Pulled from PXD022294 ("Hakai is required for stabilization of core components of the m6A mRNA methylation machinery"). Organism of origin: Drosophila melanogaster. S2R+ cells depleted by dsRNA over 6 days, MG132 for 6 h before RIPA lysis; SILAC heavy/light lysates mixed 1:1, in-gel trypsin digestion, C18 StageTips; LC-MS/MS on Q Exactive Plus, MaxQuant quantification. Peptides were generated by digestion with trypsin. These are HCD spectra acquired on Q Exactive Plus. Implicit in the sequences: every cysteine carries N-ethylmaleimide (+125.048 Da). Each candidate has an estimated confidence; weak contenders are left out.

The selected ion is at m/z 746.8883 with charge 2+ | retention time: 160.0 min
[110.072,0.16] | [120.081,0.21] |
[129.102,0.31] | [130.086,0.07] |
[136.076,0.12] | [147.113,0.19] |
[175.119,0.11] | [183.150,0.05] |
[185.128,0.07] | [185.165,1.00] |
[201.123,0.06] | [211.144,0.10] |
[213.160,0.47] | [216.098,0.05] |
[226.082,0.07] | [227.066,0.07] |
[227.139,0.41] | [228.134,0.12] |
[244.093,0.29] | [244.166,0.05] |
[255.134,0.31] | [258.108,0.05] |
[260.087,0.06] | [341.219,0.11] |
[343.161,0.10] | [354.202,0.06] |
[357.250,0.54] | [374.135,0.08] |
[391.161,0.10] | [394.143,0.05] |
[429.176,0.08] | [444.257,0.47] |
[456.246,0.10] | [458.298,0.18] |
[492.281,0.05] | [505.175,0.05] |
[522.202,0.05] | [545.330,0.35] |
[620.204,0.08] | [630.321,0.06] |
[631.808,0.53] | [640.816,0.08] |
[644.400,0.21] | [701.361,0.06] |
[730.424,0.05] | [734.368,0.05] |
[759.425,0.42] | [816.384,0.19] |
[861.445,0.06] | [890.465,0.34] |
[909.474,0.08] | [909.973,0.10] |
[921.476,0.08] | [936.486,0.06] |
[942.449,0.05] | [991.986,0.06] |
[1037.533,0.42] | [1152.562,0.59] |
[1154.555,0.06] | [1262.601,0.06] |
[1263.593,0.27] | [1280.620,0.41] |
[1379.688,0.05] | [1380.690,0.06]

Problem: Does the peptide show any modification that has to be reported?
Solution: The answer is no.

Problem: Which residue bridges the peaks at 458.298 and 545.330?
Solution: Subtraction gives 87.032, which matches the residue mass of serine (S) (87.032).

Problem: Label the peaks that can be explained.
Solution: 185.165 a2 | 1152.562 y10 | 357.250 y3 | 631.808 y11-H2O++ | 213.160 b2 | 759.425 y7 | 1037.533 y9 | 1280.620 y11 | 545.330 y5 | 890.465 y8 | 129.102 y1-H2O | 244.093 int. QD | 1263.593 y11-NH3 | 120.081 imm(F) | 644.400 y6 | 147.113 y1 | 458.298 y4 | 228.134 int. VQ | 341.219 b3 | 391.161 int. QDF | 456.246 b4 | 343.161 int. VQD | 211.144 int. PL | 640.816 y11++ | 130.086 y1-NH3 | 1262.601 y11-H2O | 1380.690 y12 M+1 | 1379.688 y12 | 183.150 int. PL-CO | 522.202 int. QDFM | 394.143 int. DFM | 216.098 int. QD-CO

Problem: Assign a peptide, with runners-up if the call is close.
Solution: IVQDFMDVSTPLK [0.99]

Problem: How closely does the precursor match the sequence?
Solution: Calculated m/z: 746.8894; error: -1.5 ppm.

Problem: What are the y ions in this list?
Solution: y1, y3, y4, y5, y6, y7, y8, y9, y10, y11 and y12.

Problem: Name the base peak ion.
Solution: The ion at m/z 185.165 is a2, corresponding to the first 2 residues (IV), charge 1+, minus CO.

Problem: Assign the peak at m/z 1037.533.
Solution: Peak at m/z 1037.533, assigned y9: the last 9 residues (FMDVSTPLK), charge 1+.